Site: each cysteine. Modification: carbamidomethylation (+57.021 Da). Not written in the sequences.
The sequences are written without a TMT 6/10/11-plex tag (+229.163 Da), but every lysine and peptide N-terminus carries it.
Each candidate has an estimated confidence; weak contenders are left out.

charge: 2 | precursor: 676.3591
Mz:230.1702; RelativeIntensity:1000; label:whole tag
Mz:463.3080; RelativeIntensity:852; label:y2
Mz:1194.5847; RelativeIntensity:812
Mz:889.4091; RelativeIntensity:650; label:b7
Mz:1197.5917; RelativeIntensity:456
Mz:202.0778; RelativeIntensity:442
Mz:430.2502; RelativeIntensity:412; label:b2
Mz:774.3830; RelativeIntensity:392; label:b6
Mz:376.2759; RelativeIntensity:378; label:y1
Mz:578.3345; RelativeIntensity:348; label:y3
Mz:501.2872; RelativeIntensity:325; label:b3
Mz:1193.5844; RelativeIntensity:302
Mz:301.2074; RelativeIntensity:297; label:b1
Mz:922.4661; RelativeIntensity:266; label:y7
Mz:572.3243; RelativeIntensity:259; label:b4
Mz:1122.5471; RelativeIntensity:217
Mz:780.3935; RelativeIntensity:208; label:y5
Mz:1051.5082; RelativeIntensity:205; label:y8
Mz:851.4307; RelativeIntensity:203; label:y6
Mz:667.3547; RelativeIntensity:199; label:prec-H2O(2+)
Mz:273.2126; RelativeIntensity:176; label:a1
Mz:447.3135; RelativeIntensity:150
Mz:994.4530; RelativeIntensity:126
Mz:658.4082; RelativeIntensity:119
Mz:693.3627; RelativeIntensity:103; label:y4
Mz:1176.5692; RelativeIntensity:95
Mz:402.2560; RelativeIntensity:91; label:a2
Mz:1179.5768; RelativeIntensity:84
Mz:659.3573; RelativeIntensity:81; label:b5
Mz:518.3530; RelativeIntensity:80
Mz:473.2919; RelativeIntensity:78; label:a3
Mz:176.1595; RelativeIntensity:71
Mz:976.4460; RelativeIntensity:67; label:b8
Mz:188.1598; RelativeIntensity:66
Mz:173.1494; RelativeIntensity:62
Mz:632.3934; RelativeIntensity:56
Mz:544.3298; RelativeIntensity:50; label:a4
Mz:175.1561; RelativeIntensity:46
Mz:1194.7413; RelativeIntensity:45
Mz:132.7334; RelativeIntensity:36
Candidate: AEAASDDSK
Probability: 0.99
Alternative assignments: none found
PTMs: only the fixed ones
Formula: C50[13C]8H96N12[15N]2O22
Precursor mass error: +0.3 ppm
Cleavages seen: 8 of 8
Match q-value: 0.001
Neutral mass: 1350.704 Da

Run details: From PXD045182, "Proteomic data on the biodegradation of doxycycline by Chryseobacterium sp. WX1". Organism(s): Chryseobacterium sp. P567. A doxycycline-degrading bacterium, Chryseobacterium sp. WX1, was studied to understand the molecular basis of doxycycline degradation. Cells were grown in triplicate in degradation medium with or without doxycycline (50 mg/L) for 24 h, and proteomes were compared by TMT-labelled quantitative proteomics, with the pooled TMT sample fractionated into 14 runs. Sample conditions: strain: WX1; material: cells; time: 24 h; medium: doxycycline degradation medium. The enzyme used for digestion was trypsin. Note that the data were acquired on Orbitrap Exploris 480 with HCD fragmentation.